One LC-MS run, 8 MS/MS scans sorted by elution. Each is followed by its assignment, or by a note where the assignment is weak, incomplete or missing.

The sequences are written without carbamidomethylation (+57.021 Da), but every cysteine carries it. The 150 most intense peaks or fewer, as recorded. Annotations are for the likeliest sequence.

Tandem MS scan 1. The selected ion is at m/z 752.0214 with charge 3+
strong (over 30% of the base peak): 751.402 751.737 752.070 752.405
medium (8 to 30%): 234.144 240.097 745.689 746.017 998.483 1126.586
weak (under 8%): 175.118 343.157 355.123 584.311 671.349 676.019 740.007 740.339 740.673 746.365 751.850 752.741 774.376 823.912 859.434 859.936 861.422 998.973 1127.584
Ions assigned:
998.483 y17++
746.017 p-H2O+++ 13C
240.097 b2-H2O+
745.689 p-H2O+++
234.144 y2+
774.376 y13++
355.123 b3-H2O+
859.434 y15++
861.422 y7+
823.912 y14++
859.936 y15++ 13C
Hits: {"EQDYAVHHGQQVEQQEISK as its M+1 isotope": "90%"}

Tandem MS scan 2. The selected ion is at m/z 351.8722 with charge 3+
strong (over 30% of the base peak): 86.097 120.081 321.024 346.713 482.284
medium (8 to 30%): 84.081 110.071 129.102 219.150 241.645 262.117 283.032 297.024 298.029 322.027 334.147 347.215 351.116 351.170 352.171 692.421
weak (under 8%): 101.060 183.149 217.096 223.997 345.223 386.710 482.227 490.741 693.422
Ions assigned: no ion series assigned
Hits: no reliable match

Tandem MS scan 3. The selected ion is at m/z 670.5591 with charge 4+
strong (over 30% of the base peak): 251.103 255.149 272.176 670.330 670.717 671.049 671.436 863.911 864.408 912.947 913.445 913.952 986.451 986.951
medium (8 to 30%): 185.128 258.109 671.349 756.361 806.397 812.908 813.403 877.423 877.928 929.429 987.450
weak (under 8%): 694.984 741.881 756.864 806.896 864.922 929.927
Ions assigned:
272.176 a2+
986.951 y16++ 13C
863.911 y14++
986.451 y16++
864.408 y14++ 13C
987.450 y16++ 13C2
806.397 y13++
185.128 int(AI)
258.109 int(QE)
929.429 y15++
806.896 y13++ 13C
741.881 y12++
929.927 y15++ 13C
Hits: {"WIDYQNMDEAQEREHMLEAIR as its M+2 isotope": "90%"}

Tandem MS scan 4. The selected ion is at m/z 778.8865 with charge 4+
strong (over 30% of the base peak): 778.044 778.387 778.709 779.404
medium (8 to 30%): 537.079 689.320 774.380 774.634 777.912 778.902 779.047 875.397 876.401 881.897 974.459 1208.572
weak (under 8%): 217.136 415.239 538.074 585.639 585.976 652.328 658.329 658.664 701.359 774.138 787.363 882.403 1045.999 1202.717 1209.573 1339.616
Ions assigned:
778.387 p++++
875.397 y7+
689.320 y6+
1208.572 y10+
876.401 y7+ 13C
974.459 y8+
774.138 p-NH3++++
1209.573 y10+ 13C
787.363 y13++
1339.616 y11+
Hits: {"QGVLKNPHSFINTTPHMSFVWGDDNIR as its M+2 isotope": "50%"}

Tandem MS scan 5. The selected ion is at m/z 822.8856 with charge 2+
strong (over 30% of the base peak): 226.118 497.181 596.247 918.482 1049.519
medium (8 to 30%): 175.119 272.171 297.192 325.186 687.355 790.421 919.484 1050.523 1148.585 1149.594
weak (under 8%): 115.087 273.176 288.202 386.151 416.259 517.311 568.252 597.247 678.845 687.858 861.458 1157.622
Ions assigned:
226.118 int(PQ)
1049.519 y9+
918.482 y8+
497.181 b4+
596.247 b5+
1050.523 y9+ 13C
1148.585 y10+
325.186 int(PQV)
919.484 y8+ 13C
790.421 y6+
687.355 y12++
1149.594 y10+ 13C
175.119 y1+
517.311 y4+
687.858 y12++ 13C
861.458 y7+
568.252 a5+
288.202 y2+
416.259 y3+
678.845 y12-NH3++
597.247 b5+ 13C
Hits: {"CQ[-17.0265]PQVMGACLTQLR": "50%", "CQPQ[-17.0265]VMGACLTQLR": "10%", "CQPQ[-17.0265]VMGACLTQIR": "10%"}

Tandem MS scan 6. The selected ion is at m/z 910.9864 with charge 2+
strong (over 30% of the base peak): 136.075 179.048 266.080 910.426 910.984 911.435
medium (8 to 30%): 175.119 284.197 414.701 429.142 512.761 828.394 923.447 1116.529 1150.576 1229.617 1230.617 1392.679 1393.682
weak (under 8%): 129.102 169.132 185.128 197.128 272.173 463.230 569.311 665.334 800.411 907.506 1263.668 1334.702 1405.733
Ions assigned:
1150.576 y9+
175.119 y1+
923.447 y7+
284.197 b3+
1263.668 y10+
1405.733 y12+
1334.702 y11+
185.128 b2+
Hits: {"IAVMAALNITHEMLHR as its M+1 isotope": "99%"}

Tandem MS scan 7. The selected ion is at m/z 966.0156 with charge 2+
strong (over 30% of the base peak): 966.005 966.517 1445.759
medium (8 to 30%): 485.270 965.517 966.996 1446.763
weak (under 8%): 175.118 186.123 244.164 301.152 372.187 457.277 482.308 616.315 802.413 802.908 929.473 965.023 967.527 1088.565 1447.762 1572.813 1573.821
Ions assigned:
1445.759 y14+
1446.763 y14+ 13C
485.270 b5+
965.517 p++
372.187 b4+
457.277 a5+
1447.762 y14+ 13C2
301.152 b3+
244.164 y2+
186.123 b2+
1088.565 y11+
Hits: {"GKDAIPLFAELASQSSAPK as its M+1 isotope": "90%"}

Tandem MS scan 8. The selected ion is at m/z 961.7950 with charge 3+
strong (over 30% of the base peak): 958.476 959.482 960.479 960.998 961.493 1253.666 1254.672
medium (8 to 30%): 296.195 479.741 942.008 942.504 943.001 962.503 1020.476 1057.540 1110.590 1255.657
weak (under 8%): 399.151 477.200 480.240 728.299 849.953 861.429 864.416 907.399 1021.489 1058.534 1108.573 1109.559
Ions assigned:
958.476 y8+
959.482 y8+ 13C
1253.666 y11+
1254.672 y11+ 13C
960.479 y8+ 13C2
1020.476 b10+
479.741 y8++
1057.540 y9+
296.195 int(PVV)
477.200 int(PSEY)
480.240 y8++ 13C
907.399 b9+
861.429 y7+
1058.534 y9+ 13C
Hits: {"GGYEGMQIALPSEYMPVVPMENLAQR as its M+3 isotope": "60%"}

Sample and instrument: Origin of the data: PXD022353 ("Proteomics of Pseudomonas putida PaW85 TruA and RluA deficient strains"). The sample was taken from Pseudomonas putida KT2440. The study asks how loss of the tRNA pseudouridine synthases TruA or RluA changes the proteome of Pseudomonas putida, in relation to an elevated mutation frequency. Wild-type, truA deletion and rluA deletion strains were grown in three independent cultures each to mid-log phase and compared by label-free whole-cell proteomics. Experimental condition: strain: PaW85 (KT2440 isogenic); material: whole cells; genotype: wild type; medium: M9 glucose + casamino acids; time: mid-log phase. Digest: trypsin. Source instrument: LTQ Orbitrap XL.